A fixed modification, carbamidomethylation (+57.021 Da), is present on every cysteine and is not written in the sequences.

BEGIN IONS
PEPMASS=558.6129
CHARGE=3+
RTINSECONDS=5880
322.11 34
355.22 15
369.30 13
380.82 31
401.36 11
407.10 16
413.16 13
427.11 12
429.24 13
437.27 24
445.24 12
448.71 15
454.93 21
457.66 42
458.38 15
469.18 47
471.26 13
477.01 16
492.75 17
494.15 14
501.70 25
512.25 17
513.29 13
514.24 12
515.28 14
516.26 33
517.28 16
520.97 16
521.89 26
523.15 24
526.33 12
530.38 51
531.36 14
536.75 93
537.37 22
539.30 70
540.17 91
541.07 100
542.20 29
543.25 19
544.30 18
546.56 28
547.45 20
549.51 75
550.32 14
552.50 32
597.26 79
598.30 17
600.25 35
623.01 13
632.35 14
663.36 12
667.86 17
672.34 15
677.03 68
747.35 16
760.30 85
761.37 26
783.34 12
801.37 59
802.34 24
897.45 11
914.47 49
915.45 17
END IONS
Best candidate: QSLTLEELYQM[Oxidation]FR (confidence 99%)
Elemental formula: C74H116N18O24S
Monoisotopic mass: 1672.8131 Da
Matched intensity: 47%
Cleavages seen: 7 of 12
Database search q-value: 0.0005
Protein: PEP-dependent dihydroxyacetone kinase, ADP-binding subunit DhaL (dhaL, P76014)
Protein's organism: Escherichia coli
Measured neutral mass: 1672.817 Da
Order not fixed by the main ion series: Q1-T4, L5-E6, F12-R13
Peak annotations:
y2 322.11
y5(2+) 380.82
b7(2+) 401.36
b4-17 413.16
y6(2+) 437.27
b8(2+) 457.66
y3 469.18
y7(2+) 501.70
a5 515.28
b9-18(2+) 530.38
b9(2+) 539.30
p-18(3+) 552.50
y4 597.26
y4 M+1 598.30
y9(2+) 623.01
b6 672.34
b11(2+) 677.03
y5 760.30
y5 M+1 761.37
b7-18 783.34
b7 801.37
b7 M+1 802.34
b8 914.47
b8 M+1 915.45

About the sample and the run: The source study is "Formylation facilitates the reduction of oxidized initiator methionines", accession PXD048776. Origin (species): Escherichia coli. Conditions of this sample: method: C18 nanoLC, Orbitrap Fusion Lumos, positive mode, DDA CID. The protease used was trypsin. Peptide fragmentation: CID. MS2 resolution: low (0.5 m/z tolerance).